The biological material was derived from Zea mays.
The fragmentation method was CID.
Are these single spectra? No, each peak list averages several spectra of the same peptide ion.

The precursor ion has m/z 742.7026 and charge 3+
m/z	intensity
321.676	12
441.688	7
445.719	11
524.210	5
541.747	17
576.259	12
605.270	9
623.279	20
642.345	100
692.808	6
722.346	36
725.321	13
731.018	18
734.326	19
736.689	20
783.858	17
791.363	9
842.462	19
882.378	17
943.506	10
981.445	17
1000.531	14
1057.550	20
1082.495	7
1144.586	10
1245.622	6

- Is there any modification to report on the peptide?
  Yes; carbamidomethylation on C10.

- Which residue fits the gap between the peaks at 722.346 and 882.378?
  A residue mass of 160.031, that of cysteine (C) with carbamidomethylation, matches the observed gap of 160.032.

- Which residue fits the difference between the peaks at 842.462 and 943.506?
  The residue mass of threonine (T) is 101.048, which matches the gap of 101.044.

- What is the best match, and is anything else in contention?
  HSAGGGGVVC(cam)VTSGGTTVPLEQR - secure

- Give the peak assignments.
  [(642.35, "y5"), (321.68, "y5^2"), (842.46, "y7 +TV"), (943.51, "y8 +T"), (1000.53, "y9 +G"), (1057.55, "y10 +G"), (1144.59, "y11 +S"), (1245.62, "y12 +T"), (524.21, "b7"), (623.28, "b8 +V"), (722.35, "b9 +V"), (882.38, "b10 +C(cam)"), (441.69, "b10^2"), (981.45, "b11 +V"), (1082.50, "b12 +T"), (541.75, "b12^2"), (692.81, "b16^2"), (605.27, "b8-H2O"), (576.26, "b13-H2O^2"), (734.33, "b17-H2O^2"), (783.86, "b18-H2O^2"), (736.69, "parent-H2O^3")]